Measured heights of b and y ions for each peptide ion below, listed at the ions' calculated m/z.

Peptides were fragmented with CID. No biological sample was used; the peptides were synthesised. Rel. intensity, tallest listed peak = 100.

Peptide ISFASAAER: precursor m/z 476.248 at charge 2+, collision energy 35
175.119|5 [y1]
201.123|28 [b2]
304.162|7 [y2]
348.192|8 [b3]
375.199|19 [y3]
376.190|36 [y7++]
419.229|26 [b4]
446.236|24 [y4]
506.261|4 [b5]
533.268|64 [y5]
577.298|6 [b6]
604.305|40 [y6]
648.335|3 [b7]
751.373|100 [y7]
777.378|3 [b8]
838.405|22 [y8]

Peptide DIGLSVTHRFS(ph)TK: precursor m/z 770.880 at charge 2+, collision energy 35
229.118|1 [b2]
248.160|2 [y2]
286.140|3 [b3]
399.224|3 [b4]
412.219|2 [b8++]
415.159|4 [y3]
428.197|2 [y6++]
478.721|3 [y7++]
486.256|3 [b5]
528.255|4 [y8++]
562.227|2 [y4]
563.804|5 [b10++]
571.771|3 [y9++]
585.324|6 [b6]
628.313|4 [y10++]
647.303|2 [b11++]
656.824|30 [y11++]
686.372|9 [b7]
697.827|4 [b12++]
713.366|100 [y12++]
718.328|8 [y5]
823.431|2 [b8]
855.387|3 [y6]
956.435|3 [y7]
979.532|6 [b9]
1055.503|1 [y8]
1126.600|9 [b10]
1142.535|2 [y9]
1394.646|3 [b12]

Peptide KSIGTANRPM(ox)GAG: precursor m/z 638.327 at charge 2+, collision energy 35
216.134|4 [b2]
302.647|1 [y6++]
329.218|8 [b3]
386.240|8 [b4]
414.738|3 [b8++]
445.711|3 [y9++]
448.186|35 [y5]
474.222|11 [y10++]
487.287|7 [b5]
530.764|8 [y11++]
536.782|14 [b10++]
558.325|21 [b6]
565.293|11 [b11++]
574.280|22 [y12++]
600.811|50 [b12++]
604.287|8 [y6]
672.367|4 [b7]
718.330|31 [y7]
789.367|42 [y8]
828.469|36 [b8]
890.415|36 [y9]
947.436|97 [y10]
1060.520|51 [y11]
1072.557|3 [b10]
1129.578|15 [b11]
1147.552|100 [y12]

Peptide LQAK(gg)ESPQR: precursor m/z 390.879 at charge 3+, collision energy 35
175.119|12 [y1]
200.619|51 [y3++]
242.150|25 [b2]
244.135|16 [y4++]
278.166|8 [b4++]
303.178|12 [y2]
308.656|6 [y5++]
313.187|91 [b3]
342.687|26 [b5++]
400.230|88 [y3]
429.725|15 [y6++]
434.730|5 [b7++]
465.244|100 [y7++]
487.262|34 [y4]
498.759|2 [b8++]
529.273|19 [y8++]
555.325|1 [b4]
616.305|5 [y5]
684.367|4 [b5]
771.400|1 [b6]

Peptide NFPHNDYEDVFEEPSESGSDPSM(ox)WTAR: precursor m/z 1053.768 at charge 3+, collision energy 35
347.204|4 [y3]
359.171|1 [b3]
432.705|4 [y7++]
444.685|3 [b7++]
490.219|2 [y8++]
496.230|1 [b4]
509.207|3 [b8++]
533.283|11 [y4]
566.720|4 [b9++]
605.761|4 [y11++]
616.254|5 [b10++]
670.283|2 [y12++]
680.318|8 [y5]
689.789|6 [b11++]
725.300|2 [b6]
754.310|11 [b12++]
762.325|100 [y14++]
767.350|5 [y6]
818.831|28 [b13++]
826.846|25 [y15++]
864.403|93 [y7]
867.358|5 [b14++]
888.363|13 [b7]
891.368|9 [y16++]
910.874|9 [b15++]
964.902|34 [y17++]
975.395|29 [b16++]
979.430|30 [y8]
1014.436|9 [y18++]
1017.406|26 [b8]
1018.911|41 [b17++]
1066.462|11 [y9]
1071.950|2 [y19++]
1090.938|14 [b19++]
1123.484|42 [y10]
1132.433|16 [b9]
1148.451|54 [b20++]
1196.977|6 [b21++]
1210.516|51 [y11]
1218.003|4 [y21++]
1231.501|61 [b10]
1240.494|4 [b22++]
1275.516|2 [y22++]
1314.011|14 [b23++]
1332.538|4 [y23++]
1339.558|12 [y12]
1378.570|25 [b11]
1401.067|2 [y24++]
1407.051|23 [b24++]
1426.590|10 [y13]
1449.593|14 [y25++]
1457.575|14 [b25++]
1493.093|7 [b26++]
1507.612|35 [b12]
1523.128|2 [y26++]
1523.643|39 [y14]
1636.655|73 [b13]
1652.686|7 [y15]
1781.728|4 [y16]
1949.782|3 [b16]

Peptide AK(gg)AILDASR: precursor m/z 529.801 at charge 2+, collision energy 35
175.119|8 [y1]
224.611|2 [y4++]
249.655|1 [b4++]
262.151|9 [y2]
314.182|27 [b2]
333.188|15 [y3]
337.695|4 [y6++]
373.214|5 [y7++]
385.219|16 [b3]
399.229|3 [b7++]
442.745|8 [b8++]
448.215|20 [y4]
494.283|20 [y8++]
498.303|36 [b4]
561.299|32 [y5]
611.388|10 [b5]
674.383|32 [y6]
726.414|10 [b6]
745.420|100 [y7]
797.452|9 [b7]
884.484|7 [b8]

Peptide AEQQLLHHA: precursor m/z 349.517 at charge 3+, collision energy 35
201.087|36 [b2]
227.114|3 [y2]
239.132|2 [y4++]
295.674|3 [y5++]
329.146|3 [b3]
359.703|5 [y6++]
364.173|14 [y3]
423.733|100 [y7++]
457.204|7 [b4]
477.257|11 [y4]
479.249|25 [b8++]
488.254|41 [y8++]
570.288|7 [b5]
590.341|2 [y5]